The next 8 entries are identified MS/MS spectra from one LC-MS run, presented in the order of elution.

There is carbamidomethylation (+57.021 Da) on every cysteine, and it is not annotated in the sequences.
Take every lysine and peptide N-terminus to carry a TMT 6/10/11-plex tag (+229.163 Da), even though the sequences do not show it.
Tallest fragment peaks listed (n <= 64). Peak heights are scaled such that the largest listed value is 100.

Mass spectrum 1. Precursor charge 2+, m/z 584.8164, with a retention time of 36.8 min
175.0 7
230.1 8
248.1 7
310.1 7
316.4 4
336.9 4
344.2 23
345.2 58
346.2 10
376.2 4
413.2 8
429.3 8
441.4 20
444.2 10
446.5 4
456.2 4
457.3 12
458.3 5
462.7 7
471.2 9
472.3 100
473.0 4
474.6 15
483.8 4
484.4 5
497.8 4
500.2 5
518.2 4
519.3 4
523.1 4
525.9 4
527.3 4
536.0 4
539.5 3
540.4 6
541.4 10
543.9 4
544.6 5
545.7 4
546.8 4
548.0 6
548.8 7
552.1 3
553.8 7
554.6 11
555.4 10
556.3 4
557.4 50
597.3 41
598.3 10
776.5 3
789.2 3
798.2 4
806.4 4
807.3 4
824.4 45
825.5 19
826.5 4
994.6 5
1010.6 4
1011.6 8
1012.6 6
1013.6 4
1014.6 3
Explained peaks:
| m/z | ion |
|---|---|
| 344.2 | b1 |
| 345.2 | y3 |
| 413.2 | y7^2+ or b5^2+ |
| 429.3 | a2 |
| 441.4 | b6^2+ |
| 457.3 | b2 |
| 458.3 | b2 isotope |
| 597.3 | y5 |
| 598.3 | y5 isotope |
| 806.4 | b5-18 |
| 824.4 | b5 |
| 994.6 | b7 |
Call: NLDHDGLR, probability 0.95
Theoretical neutral mass: 1167.6199 Da

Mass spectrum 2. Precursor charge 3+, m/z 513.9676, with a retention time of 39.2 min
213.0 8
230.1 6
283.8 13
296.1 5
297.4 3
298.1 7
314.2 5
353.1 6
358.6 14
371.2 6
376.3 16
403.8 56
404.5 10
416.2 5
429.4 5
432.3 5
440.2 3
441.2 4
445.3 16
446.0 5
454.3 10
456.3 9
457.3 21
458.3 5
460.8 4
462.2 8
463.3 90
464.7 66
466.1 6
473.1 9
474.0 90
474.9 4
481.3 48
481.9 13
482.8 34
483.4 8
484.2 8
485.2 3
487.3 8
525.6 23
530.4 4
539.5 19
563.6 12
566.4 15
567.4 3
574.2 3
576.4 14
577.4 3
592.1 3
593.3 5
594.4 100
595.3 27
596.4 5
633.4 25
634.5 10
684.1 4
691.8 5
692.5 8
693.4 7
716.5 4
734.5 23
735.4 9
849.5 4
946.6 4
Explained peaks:
| m/z | ion |
|---|---|
| 376.3 | y1 |
| 403.8 | b5^2+ |
| 429.4 | a2 |
| 445.3 | y2-18 or b6-18^2+ |
| 454.3 | b6^2+ |
| 457.3 | b2 |
| 458.3 | b2 isotope |
| 463.3 | y2 |
| 474.0 | y7^2+ |
| 482.8 | b7^2+ |
| 539.5 | b8^2+ |
| 566.4 | a3 |
| 576.4 | y3 |
| 594.4 | b3 |
| 595.3 | b3 isotope |
| 633.4 | y4 |
| 634.5 | y4 isotope |
| 716.5 | y5-18 |
| 734.5 | y5 |
| 735.4 | y5 isotope |
| 849.5 | y6 |
| 946.6 | y7 |
Call: QVHPDTGISK, probability 0.99
Theoretical neutral mass: 1538.8822 Da

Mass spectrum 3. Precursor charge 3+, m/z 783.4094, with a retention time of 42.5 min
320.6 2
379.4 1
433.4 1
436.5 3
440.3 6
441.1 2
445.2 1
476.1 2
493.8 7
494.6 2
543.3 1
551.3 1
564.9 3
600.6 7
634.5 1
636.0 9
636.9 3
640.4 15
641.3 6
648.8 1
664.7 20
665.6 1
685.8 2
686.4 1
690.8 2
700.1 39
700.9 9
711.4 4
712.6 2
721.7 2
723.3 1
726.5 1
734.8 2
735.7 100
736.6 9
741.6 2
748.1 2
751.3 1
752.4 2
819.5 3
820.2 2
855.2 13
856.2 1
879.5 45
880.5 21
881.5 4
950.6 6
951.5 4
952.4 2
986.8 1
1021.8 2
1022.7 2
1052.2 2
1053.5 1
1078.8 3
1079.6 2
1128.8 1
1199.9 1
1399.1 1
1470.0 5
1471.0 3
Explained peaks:
| m/z | ion |
|---|---|
| 436.5 | b6^2+ |
| 440.3 | y9^2+ |
| 493.8 | b7^2+ |
| 564.9 | b9^2+ |
| 600.6 | b10^2+ |
| 636.0 | b11^2+ |
| 640.4 | y6 |
| 664.7 | b12^2+ |
| 700.1 | b13^2+ |
| 711.4 | y7 |
| 712.6 | y7 isotope |
| 735.7 | b14^2+ |
| 819.5 | b16^2+ |
| 855.2 | b17^2+ |
| 879.5 | y9 |
| 880.5 | y9 isotope |
| 950.6 | y10 |
| 951.5 | y10 isotope |
| 1021.8 | y11 |
| 1052.2 | b21^2+ |
| 1470.0 | b14 |
| 1471.0 | b14 isotope |
Call: LARADDDAAAAGAAPAAPPAEAR, probability 0.99
Theoretical neutral mass: 2347.2083 Da

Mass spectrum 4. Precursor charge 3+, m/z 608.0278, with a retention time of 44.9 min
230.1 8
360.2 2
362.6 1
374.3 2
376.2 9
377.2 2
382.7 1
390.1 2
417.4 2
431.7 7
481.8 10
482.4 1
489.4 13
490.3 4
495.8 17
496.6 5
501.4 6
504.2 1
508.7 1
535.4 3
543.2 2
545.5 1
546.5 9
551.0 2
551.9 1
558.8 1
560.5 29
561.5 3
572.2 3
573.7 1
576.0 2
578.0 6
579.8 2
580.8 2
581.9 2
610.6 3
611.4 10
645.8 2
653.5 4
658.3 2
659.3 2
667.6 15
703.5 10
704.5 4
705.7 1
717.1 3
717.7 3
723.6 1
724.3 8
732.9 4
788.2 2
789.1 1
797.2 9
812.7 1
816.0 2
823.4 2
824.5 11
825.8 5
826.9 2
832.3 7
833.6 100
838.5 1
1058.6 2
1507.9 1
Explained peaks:
| m/z | ion |
|---|---|
| 376.2 | y1 |
| 377.2 | y1 isotope |
| 481.8 | y6^2+ |
| 489.4 | y2 |
| 490.3 | y2 isotope |
| 495.8 | b4^2+ |
| 560.5 | b5^2+ |
| 610.6 | b6^2+ |
| 658.3 | b7-18^2+ |
| 667.6 | b7^2+ |
| 703.5 | y4 |
| 704.5 | y4 isotope |
| 717.1 | y8^2+ |
| 724.3 | b8^2+ |
| 833.6 | a3 |
Call: CKNEETILK, probability 0.99
Theoretical neutral mass: 1821.0639 Da

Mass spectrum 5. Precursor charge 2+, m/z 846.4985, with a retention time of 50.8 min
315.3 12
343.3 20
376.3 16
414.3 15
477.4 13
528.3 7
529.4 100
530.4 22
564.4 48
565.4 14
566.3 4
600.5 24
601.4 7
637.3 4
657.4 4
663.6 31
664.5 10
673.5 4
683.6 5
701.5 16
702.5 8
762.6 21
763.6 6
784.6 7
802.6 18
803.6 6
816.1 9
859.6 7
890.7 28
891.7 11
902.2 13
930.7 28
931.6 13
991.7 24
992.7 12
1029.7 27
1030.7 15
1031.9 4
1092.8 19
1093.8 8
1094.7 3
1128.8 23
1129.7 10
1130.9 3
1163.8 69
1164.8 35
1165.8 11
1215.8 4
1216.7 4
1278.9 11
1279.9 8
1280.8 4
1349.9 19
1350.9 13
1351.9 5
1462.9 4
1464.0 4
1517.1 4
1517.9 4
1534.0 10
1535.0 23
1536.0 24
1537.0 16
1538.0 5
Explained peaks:
| m/z | ion |
|---|---|
| 315.3 | a1 |
| 343.3 | b1 |
| 376.3 | y1 |
| 414.3 | b2 |
| 477.4 | y2 |
| 529.4 | b3 |
| 530.4 | b3 isotope |
| 564.4 | y3 |
| 565.4 | y3 isotope |
| 600.5 | b4 |
| 601.4 | b4 isotope |
| 663.6 | y4 |
| 664.5 | y4 isotope |
| 673.5 | a5 |
| 683.6 | b5-18 |
| 701.5 | b5 |
| 702.5 | b5 isotope |
| 762.6 | y5 |
| 763.6 | y5 isotope |
| 784.6 | b6-18 |
| 802.6 | b6 |
| 803.6 | b6 isotope |
| 859.6 | b7 |
| 890.7 | y7 |
| 891.7 | y7 isotope |
| 930.7 | b8 |
| 931.6 | b8 isotope |
| 991.7 | y8 |
| 992.7 | y8 isotope |
| 1029.7 | b9 |
| 1030.7 | b9 isotope |
| 1092.8 | y9 |
| 1093.8 | y9 isotope |
| 1128.8 | b10 |
| 1129.7 | b10 isotope |
| 1163.8 | y10 |
| 1164.8 | y10 isotope |
| 1215.8 | b11 |
| 1216.7 | b11 isotope |
| 1278.9 | y11 |
| 1279.9 | y11 isotope |
| 1349.9 | y12 |
| 1350.9 | y12 isotope |
Call: IADATTGAVVSTK, probability 0.99
Theoretical neutral mass: 1690.9871 Da

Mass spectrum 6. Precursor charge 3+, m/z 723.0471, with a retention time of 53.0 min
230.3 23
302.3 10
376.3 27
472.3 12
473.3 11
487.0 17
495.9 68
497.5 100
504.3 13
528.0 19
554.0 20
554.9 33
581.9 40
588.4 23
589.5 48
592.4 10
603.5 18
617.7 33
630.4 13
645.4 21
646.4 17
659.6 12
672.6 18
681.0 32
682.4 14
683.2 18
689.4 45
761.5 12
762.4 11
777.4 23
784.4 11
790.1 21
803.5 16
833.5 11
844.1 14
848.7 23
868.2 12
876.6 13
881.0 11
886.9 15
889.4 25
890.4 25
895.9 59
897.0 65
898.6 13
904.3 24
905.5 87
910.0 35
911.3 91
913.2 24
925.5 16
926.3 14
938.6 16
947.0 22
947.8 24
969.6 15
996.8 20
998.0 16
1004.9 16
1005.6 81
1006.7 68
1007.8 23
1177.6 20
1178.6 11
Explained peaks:
| m/z | ion |
|---|---|
| 302.3 | y3^2+ |
| 472.3 | b2 |
| 495.9 | y6^2+ |
| 581.9 | y8^2+ |
| 589.5 | b9^2+ |
| 603.5 | y3 |
| 630.4 | b4 |
| 777.4 | b5 |
| 848.7 | y13^2+ |
| 876.6 | b6 |
| 913.2 | y14^2+ |
| 1005.6 | b7 |
| 1177.6 | b9 |
| 1178.6 | b9 isotope |
Call: LEASFVEGDEEEKAR, probability 0.99
Theoretical neutral mass: 2166.1210 Da

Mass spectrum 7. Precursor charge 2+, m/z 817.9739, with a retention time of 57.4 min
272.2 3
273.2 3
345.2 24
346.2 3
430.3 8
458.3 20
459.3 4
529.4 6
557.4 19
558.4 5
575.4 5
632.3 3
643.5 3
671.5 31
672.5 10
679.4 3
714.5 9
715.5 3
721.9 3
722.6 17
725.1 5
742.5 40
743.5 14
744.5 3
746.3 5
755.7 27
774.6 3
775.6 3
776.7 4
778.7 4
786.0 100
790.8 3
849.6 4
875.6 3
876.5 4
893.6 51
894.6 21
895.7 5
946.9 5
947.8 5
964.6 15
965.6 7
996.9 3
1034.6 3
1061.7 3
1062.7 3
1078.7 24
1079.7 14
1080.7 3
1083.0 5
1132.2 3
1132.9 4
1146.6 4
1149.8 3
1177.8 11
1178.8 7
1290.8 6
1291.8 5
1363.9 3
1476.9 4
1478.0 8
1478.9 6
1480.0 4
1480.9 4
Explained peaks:
| m/z | ion |
|---|---|
| 272.2 | y2 |
| 345.2 | b1 |
| 430.3 | a2 |
| 458.3 | b2 |
| 459.3 | b2 isotope |
| 529.4 | a3 |
| 557.4 | b3 |
| 558.4 | b3 isotope |
| 643.5 | a4 |
| 671.5 | b4 |
| 672.5 | b4 isotope |
| 714.5 | a5 |
| 742.5 | b5 |
| 743.5 | b5 isotope |
| 875.6 | y8-18 |
| 876.5 | y8-17 |
| 893.6 | y8 |
| 894.6 | y8 isotope |
| 964.6 | y9 |
| 965.6 | y9 isotope |
| 1061.7 | y10-17 |
| 1078.7 | y10 |
| 1079.7 | y10 isotope |
| 1149.8 | b9 |
| 1177.8 | y11 |
| 1178.8 | y11 isotope |
| 1290.8 | y12 |
| 1291.8 | y12 isotope |
| 1363.9 | b11 |
Call: DLVNAPPNVLTPR, probability 0.99
Theoretical neutral mass: 1633.9354 Da

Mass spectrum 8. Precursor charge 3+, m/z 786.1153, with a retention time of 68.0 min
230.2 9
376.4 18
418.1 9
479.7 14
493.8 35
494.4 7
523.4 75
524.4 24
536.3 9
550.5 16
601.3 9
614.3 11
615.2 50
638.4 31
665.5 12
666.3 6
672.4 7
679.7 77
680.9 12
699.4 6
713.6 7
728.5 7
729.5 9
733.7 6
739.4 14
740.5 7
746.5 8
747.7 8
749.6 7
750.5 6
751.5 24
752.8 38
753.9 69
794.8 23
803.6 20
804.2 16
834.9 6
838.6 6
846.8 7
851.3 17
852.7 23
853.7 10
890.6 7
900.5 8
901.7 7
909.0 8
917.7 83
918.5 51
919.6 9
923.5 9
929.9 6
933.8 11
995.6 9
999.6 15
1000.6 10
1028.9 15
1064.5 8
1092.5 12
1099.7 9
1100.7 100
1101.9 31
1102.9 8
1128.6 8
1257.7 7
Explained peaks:
| m/z | ion |
|---|---|
| 376.4 | y1 or y4^2+ |
| 493.8 | b5^2+ |
| 523.4 | y2 |
| 524.4 | y2 isotope |
| 550.5 | b6^2+ |
| 615.2 | b7^2+ |
| 638.4 | y3 |
| 679.7 | b8^2+ |
| 751.5 | y4 |
| 752.8 | b9^2+ |
| 803.6 | b10^2+ |
| 852.7 | y5 |
| 853.7 | y5 isotope |
| 917.7 | b12^2+ |
| 999.6 | y6 |
| 1000.6 | y6 isotope |
| 1028.9 | y13^2+ |
| 1099.7 | b6 |
| 1128.6 | y7 |
| 1257.7 | y8 |
Call: AAQKEIEEFTLDFK, probability 0.99
Theoretical neutral mass: 2355.3294 Da

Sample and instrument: organism=Pelagomonas calceolata. Digest: trypsin. Mass spectrometer LTQ Orbitrap Velos, fragmentation CID. Fragments were measured at unit resolution, so match them within 0.5 m/z.